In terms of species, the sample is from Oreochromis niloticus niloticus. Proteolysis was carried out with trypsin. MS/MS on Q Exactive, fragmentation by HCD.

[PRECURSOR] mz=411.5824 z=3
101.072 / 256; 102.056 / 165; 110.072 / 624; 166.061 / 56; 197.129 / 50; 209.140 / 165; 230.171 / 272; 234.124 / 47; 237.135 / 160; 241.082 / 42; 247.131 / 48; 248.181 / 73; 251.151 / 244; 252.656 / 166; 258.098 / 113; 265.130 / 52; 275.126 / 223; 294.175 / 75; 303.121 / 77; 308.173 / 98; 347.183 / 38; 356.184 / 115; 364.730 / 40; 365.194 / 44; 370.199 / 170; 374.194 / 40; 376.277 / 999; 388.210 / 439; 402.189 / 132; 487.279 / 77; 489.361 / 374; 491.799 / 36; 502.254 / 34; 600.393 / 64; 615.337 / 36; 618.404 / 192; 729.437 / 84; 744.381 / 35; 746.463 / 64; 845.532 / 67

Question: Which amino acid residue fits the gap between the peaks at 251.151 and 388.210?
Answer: A difference of 137.059 is observed; it matches histidine (H), residue mass 137.059.

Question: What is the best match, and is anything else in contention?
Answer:
- LHHVQELK(tmt): 99%

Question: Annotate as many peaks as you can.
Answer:
101.072,imm. Q
102.056,imm. E
110.072,imm. H
209.140,int(HV-CO)
230.171,whole tag
237.135,int(HV)
247.131,int(HH-CO)
251.151,b2
275.126,int(HH)
308.173,b5²⁺
364.730,y4-H2O²⁺
365.194,int(HVQ)
370.199,b3-H2O
374.194,int(HHV)
376.277,y1
388.210,b3
487.279,b4
489.361,y2
491.799,y6²⁺
502.254,int(HHVQ)
600.393,y3-H2O
615.337,b5
618.404,y3
729.437,y4-NH3
744.381,b6
746.463,y4
845.532,y5

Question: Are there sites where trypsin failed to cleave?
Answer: It has none.

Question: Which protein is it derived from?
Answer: Fatty acid-binding protein, liver-type (fabp10a, I3KHE7), residues 97 to 104.

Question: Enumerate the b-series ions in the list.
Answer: b2, b3, b4, b5 and b6.

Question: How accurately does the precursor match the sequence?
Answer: The error is +1.1 ppm relative to the theoretical m/z of 411.5819.